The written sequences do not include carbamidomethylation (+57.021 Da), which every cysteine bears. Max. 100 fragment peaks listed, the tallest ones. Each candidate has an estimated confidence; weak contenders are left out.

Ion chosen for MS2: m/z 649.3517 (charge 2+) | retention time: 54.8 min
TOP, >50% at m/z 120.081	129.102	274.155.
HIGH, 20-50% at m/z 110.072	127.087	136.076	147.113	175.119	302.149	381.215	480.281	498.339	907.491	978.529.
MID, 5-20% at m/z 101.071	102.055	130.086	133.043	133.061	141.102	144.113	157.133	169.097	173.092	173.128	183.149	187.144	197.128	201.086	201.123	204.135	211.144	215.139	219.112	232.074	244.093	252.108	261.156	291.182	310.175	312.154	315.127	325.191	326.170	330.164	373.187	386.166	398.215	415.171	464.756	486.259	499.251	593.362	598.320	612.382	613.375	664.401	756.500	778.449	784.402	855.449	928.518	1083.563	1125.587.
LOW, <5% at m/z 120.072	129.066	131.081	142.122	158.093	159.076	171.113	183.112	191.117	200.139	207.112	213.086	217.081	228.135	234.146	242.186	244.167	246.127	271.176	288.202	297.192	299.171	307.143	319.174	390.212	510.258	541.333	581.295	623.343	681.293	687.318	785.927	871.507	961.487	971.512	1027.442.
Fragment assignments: y1 +K = 147.113, y2 +N = 261.156, y3 +H = 398.215, y7 = 855.449, y9 +DI = 1083.563, b2 +IT = 215.139, b3 +D = 330.164, y1-18 = 129.102, y1-17 = 130.086, b2-18 = 197.128, b3-18 = 312.154, a2 = 187.144, imm H = 110.072, imm C(cam) = 133.043
Shortlist:
* ITDIACLLHNK | very high, 99%
PTMs: only the fixed ones
Elemental formula: C56H96N16O17S
Calculated mass: 1296.6860 Da
Precursor error: +2.2 ppm
Bond coverage: 6 of 10
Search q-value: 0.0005
Protein: Peptidase A1 domain-containing protein (DPMN_011432, A0A9D4S1U7)
Position in protein: 103-113
Organism: Dreissena polymorpha
Observed mass: 1296.689 Da
Stretches of unproven order: I1-T2, A5-L8

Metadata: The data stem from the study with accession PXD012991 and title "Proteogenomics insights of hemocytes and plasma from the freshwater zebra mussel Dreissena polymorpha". Organism(s): Dreissena polymorpha. Proteins were cut into peptides with trypsin. Spectra were acquired on Q Exactive.